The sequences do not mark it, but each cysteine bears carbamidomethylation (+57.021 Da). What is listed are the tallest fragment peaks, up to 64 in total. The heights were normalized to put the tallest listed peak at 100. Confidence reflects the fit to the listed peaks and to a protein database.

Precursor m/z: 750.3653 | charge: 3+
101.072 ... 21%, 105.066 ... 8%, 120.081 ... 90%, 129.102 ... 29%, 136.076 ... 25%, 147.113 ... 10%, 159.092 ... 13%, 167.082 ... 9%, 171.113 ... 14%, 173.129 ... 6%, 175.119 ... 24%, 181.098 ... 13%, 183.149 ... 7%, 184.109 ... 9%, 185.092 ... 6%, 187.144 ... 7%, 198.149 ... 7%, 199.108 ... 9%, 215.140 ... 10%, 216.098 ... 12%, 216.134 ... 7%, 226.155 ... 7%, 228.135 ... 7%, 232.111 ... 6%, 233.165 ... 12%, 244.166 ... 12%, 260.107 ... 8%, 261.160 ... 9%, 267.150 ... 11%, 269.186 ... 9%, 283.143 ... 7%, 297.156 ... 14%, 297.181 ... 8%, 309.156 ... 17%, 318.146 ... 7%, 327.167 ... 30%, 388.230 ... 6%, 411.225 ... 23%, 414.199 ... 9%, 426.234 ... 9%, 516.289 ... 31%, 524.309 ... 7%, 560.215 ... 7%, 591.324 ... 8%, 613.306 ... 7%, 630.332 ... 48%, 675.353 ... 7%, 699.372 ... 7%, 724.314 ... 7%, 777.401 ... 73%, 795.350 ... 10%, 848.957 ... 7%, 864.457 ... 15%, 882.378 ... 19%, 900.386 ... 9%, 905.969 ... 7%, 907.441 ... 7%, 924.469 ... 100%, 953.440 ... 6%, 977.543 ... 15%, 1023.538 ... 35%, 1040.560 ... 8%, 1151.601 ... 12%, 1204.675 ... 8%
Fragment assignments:
175.119 y1+
388.230 y3+
516.289 y5+
630.332 y6+
777.401 y7+
924.469 y8+
1023.538 y9+
1151.601 y10+
675.353 y12++
260.107 b2+
900.386 b8+
613.306 y6-NH3+
907.441 y8-NH3+
724.314 b6-H2O+
795.350 b7-H2O+
882.378 b8-H2O+
101.072 a1+
232.111 a2+
167.082 int(SP-H2O)
171.113 int(PT-CO)
181.098 int(PT-H2O)
185.092 int(SP)
199.108 int(PT)
228.135 int(QV)
309.156 int(PTQ-H2O)
327.167 int(PTQ)
414.199 int(SPTQ)
426.234 int(PTQV)
120.081 Imm-F
Proposed peptide: QMSFTFASPTQVFFNGANVR - 0.99
PTMs: none
Monoisotopic mass: 2248.0735 Da
Error: +0.2 ppm
Share of listed intensity explained: 64%
From protein: ATP synthase F(1) complex subunit delta, mitochondrial (ATP5F1D, P30049)
Protein positions: 37-56
Protein's organism: Homo sapiens
Precursor neutral mass: 2248.074 Da
Residues the ladder does not order: Q1-M2, S3-S8, P9-T10, G16-A17, N18-V19

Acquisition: Species sampled: Homo sapiens. Sample details: material: kidney tissue; method: LC-MS/MS, Q Exactive HF. Fragmentation | HCD.